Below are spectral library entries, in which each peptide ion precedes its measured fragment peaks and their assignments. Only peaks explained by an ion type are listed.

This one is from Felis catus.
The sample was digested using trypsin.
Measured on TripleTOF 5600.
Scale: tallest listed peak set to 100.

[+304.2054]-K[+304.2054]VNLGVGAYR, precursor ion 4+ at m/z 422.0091
136.075 [50] Imm-Y
157.098 [16] int GV
158.093 [22] y1-NH3
175.119 [33] y1
305.211 [19] tag ion
321.155 [35] y2-NH3
338.182 [17] y2
392.191 [6] y3-NH3
409.219 [9] y3
449.215 [11] y4-NH3
466.240 [100] y4
475.810 [51] b3 2+
565.307 [19] y5
622.336 [54] y6
709.523 [6] a1
735.409 [7] y7
737.502 [80] b1
808.576 [12] a2
836.576 [19] b2
922.643 [6] a3
1120.742 [7] b5
Probability correct: 0.99

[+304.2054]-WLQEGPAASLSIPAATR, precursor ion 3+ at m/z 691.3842
158.092 [28] y1-NH3
175.116 [57] y1
240.135 [49] int PAA
330.182 [16] y3-NH3
359.191 [17] int ASLS
418.242 [19] y4
463.298 [25] a1
491.295 [81] b1
498.270 [40] y5-NH3
515.289 [100] y5
628.382 [26] y6
715.399 [88] b3-NH3
715.420 [63] y7
732.427 [43] b3
828.501 [48] y8
861.488 [46] b4
915.530 [22] y9
918.500 [84] b5
986.545 [23] y10
1211.677 [22] y13
1226.638 [19] b9-H2O
Probability correct: 0.99

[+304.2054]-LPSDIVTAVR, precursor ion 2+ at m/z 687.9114
158.092 [3] y1-NH3
175.118 [10] y1
185.092 [2] int PS
257.159 [2] y2-NH3
305.212 [11] tag ion
390.296 [8] a1
413.198 [4] int PSDI
418.292 [39] b1
545.343 [2] y5
658.430 [17] y6
717.397 [4] b4
860.468 [4] y8
939.512 [3] y9-H2O
957.535 [100] y9
1374.823 [36] precursor
Probability correct: 0.99

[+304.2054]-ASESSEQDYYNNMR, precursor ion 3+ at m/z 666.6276
136.075 [100] Imm-Y
158.093 [20] y1-NH3
278.112 [15] int YN
306.157 [25] y2
376.250 [74] b1
403.182 [22] y3-NH3
420.207 [20] y3
445.279 [25] b2-H2O
463.276 [45] b2
517.222 [22] y4-NH3
534.241 [60] y4
564.325 [32] a3
574.315 [22] b3-H2O
592.318 [59] b3
661.346 [47] b4-H2O
679.360 [39] b4
766.392 [26] b5
843.355 [18] y6-NH3
860.355 [35] y6
975.417 [57] y7
1103.464 [14] y8
1138.512 [33] b8
1215.461 [13] y9-NH3
Probability correct: 0.99